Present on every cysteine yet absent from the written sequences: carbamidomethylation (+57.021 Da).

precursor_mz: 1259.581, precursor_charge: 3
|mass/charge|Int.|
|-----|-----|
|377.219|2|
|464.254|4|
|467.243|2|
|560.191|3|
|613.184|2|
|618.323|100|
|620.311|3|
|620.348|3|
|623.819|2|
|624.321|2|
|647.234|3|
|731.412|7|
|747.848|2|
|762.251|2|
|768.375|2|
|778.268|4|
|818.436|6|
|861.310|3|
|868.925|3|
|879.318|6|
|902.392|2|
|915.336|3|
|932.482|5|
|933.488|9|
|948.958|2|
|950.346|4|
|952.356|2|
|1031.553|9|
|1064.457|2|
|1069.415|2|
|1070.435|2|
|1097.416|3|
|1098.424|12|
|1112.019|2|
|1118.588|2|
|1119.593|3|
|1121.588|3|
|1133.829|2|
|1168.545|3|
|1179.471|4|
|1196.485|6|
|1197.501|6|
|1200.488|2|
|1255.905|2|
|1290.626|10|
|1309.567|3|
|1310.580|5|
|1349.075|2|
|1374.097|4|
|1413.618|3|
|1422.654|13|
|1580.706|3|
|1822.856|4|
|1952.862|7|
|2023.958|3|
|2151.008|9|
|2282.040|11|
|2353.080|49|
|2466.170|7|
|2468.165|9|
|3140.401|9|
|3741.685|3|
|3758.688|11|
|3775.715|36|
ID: GSDNDASM(ox)TAFVLIAM(ox)QEASSLCVQSVNSLPGSMVK
Conf.: probable
Competing matches: nothing close
Molecular formula: C156H258N42O58S4
Calculated monoisotopic mass: 3775.7413 Da
Explained intensity: 33%
Source protein: Complement C3 (A0A674B3H0)
Residues: 1246-1281
Observed mass: 3775.721 Da
Annotated peaks: 377.219 is y3, 464.254 is y4, 560.191 is b6, 618.323 is y6, 623.819 is y12²⁺, 624.321 is y12²⁺ 13C, 647.234 is b7, 731.412 is y7, 818.436 is y8, 932.482 is y9, 1031.553 is y10, 1118.588 is y11, 1119.593 is y11 13C

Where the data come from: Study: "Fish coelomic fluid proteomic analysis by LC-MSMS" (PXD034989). Cleavage enzyme: trypsin. Source instrument: timsTOF Pro.